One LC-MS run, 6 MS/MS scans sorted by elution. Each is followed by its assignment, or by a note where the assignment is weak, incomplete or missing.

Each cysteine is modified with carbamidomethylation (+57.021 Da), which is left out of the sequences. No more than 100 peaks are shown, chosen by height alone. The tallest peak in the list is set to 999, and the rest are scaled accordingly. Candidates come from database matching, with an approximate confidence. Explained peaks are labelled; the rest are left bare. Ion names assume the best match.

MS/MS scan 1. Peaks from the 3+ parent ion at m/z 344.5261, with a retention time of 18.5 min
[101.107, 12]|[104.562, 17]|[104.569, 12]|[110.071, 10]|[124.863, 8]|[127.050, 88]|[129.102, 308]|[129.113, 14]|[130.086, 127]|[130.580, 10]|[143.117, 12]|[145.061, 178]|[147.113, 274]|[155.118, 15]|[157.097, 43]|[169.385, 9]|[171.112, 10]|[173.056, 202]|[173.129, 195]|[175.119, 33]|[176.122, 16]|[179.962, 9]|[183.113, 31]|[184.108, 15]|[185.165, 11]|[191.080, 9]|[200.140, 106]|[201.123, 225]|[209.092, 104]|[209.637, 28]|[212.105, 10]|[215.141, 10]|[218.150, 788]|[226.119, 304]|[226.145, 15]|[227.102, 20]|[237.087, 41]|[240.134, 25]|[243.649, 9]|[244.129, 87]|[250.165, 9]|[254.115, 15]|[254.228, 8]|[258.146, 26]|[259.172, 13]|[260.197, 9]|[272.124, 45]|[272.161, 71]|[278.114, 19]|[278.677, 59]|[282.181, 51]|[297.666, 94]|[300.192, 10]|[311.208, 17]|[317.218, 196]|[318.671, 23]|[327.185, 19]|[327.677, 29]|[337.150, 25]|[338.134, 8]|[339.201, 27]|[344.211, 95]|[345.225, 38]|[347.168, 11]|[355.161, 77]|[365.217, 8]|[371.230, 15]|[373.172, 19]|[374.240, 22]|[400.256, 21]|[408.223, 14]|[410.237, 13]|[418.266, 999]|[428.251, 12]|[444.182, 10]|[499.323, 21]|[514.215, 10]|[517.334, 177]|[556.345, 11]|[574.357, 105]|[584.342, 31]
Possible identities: unidentified
Seems to contain ions of: DGVTVAK, charge 2, m/z 345.20; its peaks: 147.11 y1, 173.06 b2, 218.15 y2, 272.12 b3, 317.22 y3, 373.17 b4, 418.27 y4, 517.33 y5, 574.36 y6

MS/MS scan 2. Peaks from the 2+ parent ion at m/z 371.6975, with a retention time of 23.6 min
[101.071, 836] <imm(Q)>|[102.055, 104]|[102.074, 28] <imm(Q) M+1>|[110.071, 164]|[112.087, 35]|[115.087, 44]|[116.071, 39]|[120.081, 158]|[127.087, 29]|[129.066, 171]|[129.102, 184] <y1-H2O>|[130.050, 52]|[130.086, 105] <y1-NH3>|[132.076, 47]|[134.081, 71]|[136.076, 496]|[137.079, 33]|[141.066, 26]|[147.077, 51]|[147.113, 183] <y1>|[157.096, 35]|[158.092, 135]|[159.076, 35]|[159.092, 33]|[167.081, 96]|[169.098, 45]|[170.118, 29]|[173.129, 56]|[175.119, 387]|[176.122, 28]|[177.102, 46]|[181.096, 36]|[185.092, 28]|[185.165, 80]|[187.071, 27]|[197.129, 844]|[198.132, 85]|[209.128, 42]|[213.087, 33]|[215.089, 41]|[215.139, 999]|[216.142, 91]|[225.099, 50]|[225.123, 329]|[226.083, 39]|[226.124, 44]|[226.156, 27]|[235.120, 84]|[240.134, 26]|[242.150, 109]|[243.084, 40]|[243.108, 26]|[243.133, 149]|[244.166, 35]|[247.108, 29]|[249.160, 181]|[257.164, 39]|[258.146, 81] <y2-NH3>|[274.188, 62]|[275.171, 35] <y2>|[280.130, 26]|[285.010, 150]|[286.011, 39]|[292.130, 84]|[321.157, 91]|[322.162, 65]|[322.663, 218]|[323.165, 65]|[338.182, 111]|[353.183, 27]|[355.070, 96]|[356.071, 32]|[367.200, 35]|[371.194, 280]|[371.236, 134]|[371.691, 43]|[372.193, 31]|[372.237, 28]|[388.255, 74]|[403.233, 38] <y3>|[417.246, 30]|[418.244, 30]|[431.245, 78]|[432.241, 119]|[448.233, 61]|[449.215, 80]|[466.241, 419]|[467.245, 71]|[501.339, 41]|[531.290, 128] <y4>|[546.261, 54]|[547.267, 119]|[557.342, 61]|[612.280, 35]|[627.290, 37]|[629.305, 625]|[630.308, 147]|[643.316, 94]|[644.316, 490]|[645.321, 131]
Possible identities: {"GGPQQQK": "35%", "VPQGADR": "15%"}
The evidence is split between these peptides.

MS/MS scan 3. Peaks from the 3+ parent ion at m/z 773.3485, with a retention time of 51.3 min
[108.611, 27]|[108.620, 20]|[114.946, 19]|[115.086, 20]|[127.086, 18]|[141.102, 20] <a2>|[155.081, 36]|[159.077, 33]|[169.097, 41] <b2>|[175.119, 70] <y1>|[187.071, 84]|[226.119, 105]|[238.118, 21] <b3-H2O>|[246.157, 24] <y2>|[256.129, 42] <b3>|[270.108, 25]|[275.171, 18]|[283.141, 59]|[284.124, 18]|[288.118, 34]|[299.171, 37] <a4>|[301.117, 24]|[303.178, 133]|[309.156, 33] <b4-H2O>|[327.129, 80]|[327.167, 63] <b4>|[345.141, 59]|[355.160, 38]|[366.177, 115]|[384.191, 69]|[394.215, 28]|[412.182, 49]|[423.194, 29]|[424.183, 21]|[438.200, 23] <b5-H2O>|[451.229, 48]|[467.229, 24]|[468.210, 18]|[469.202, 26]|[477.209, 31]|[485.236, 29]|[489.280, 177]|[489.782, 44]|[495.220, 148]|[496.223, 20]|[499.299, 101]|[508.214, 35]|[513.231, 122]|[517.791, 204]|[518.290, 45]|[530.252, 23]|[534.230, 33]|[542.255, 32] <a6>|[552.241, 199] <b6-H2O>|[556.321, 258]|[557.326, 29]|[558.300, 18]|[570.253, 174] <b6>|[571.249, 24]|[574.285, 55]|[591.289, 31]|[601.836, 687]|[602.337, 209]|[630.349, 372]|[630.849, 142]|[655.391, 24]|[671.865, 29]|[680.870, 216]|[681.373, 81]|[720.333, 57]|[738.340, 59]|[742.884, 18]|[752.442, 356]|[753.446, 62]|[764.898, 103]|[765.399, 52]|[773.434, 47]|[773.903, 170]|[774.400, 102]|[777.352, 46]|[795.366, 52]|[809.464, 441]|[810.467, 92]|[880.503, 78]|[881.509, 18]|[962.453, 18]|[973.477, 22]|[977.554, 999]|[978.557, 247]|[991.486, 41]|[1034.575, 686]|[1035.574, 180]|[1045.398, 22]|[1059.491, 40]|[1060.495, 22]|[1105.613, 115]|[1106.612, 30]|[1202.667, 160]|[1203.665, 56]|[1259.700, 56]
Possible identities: {"PASAENPWLTEYM(+15.99)RCYSAR": "40%", "MEFHDQQELTPSTAEPSDQK": "10%"}
The evidence is split between these peptides.
Likely interfering peptide: GETGPAGPAGPVGPVGAR, charge 2, m/z 773.90; its peaks: 187.07 b2, 288.12 b3, 303.18 y3, 345.14 b4, 499.30 y5, 513.23 b6, 556.32 y6, 655.39 y7, 738.34 b9, 752.44 y8, 795.37 b10, 809.46 y9, 880.50 y10, 977.55 y11, 991.49 b12, 1034.58 y12, 1105.61 y13, 1202.67 y14

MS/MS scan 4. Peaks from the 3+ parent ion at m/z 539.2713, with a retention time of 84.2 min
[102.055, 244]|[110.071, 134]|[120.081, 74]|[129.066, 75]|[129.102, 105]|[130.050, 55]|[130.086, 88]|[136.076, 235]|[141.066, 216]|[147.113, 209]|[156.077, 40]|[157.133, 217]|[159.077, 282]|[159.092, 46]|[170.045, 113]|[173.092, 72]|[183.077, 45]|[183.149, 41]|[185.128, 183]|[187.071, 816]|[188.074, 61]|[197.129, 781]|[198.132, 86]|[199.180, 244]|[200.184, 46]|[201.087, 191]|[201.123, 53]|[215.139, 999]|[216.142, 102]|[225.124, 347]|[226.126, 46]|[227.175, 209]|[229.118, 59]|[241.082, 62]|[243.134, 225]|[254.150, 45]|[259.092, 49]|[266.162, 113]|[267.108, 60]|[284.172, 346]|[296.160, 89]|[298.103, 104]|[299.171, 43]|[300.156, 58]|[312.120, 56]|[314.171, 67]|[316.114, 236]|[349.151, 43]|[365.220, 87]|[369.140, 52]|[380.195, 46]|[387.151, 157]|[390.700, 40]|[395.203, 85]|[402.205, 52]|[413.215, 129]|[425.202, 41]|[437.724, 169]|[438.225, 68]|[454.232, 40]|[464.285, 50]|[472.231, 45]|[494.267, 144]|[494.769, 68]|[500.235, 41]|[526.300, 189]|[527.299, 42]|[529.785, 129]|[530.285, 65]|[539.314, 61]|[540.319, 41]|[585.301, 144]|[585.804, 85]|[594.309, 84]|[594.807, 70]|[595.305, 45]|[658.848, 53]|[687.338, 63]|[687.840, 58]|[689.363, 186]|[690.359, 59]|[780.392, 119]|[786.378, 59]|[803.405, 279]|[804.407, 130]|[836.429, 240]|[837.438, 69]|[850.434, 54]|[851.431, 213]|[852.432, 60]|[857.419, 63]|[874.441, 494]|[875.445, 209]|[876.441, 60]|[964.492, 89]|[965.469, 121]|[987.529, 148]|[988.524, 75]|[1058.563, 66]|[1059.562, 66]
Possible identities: no peptide assigned

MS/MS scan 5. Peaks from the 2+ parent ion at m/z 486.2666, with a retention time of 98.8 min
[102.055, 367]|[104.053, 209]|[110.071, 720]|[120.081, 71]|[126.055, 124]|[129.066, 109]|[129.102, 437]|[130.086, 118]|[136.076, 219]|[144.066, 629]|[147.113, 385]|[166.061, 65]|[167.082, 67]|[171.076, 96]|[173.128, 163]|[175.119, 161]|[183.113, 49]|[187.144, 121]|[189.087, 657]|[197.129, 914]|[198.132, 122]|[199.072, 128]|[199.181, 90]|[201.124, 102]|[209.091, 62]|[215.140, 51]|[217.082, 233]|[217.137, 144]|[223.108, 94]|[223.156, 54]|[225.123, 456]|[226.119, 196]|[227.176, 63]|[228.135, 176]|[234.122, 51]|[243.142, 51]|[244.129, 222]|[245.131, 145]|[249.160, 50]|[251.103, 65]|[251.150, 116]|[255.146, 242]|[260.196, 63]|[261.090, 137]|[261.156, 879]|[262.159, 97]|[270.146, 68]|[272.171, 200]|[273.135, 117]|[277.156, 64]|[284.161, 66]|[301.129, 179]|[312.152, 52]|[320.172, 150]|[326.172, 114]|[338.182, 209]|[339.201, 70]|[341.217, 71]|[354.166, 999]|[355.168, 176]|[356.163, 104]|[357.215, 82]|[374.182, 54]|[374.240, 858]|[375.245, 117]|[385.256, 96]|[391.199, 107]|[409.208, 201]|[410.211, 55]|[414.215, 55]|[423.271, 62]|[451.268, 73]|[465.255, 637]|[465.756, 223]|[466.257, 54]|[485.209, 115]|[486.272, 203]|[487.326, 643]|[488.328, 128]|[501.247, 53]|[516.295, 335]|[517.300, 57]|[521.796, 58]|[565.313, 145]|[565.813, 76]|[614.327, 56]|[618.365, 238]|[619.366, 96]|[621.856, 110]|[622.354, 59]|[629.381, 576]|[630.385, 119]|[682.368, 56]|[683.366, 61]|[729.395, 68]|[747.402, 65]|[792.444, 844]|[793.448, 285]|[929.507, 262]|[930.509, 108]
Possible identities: unknown
Seems to contain ions of: DTLSIHYLMLPR, charge 3, m/z 486.93; its peaks: 175.12 y1, 217.08 b2, 272.17 y2, 385.26 y3, 516.30 y4, 629.38 y5, 792.44 y6, 929.51 y7

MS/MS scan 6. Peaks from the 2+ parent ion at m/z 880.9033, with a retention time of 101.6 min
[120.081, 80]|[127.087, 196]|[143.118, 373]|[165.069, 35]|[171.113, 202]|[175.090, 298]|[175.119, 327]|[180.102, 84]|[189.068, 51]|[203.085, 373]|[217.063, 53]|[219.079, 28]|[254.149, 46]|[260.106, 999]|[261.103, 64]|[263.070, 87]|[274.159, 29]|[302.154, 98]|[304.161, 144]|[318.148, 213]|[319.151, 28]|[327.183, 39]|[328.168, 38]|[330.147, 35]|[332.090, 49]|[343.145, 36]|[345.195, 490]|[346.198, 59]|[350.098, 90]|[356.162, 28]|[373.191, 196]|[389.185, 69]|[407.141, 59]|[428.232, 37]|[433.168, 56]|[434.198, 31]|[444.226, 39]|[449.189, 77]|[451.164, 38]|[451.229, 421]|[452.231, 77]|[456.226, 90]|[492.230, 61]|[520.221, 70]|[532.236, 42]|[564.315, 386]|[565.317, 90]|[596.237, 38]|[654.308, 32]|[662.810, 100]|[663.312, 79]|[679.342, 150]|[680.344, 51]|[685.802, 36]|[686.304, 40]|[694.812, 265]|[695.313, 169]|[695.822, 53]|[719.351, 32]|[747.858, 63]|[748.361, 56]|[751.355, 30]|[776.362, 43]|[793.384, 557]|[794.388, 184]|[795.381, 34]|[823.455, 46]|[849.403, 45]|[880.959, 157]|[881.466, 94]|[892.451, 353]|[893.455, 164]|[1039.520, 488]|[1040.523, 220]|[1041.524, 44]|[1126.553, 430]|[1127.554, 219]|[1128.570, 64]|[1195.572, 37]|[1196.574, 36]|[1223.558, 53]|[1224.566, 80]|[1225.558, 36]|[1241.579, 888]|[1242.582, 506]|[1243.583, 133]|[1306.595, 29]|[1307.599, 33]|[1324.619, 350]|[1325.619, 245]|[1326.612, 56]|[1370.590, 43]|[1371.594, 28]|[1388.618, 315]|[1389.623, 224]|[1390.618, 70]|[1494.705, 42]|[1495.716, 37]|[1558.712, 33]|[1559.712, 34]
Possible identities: unknown

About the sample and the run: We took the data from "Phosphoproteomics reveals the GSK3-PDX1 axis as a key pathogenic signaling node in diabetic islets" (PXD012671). Organisms in this study: Homo sapiens and Mus musculus. Proteolysis: trypsin. The spectra come from Q Exactive, and fragmentation was by HCD.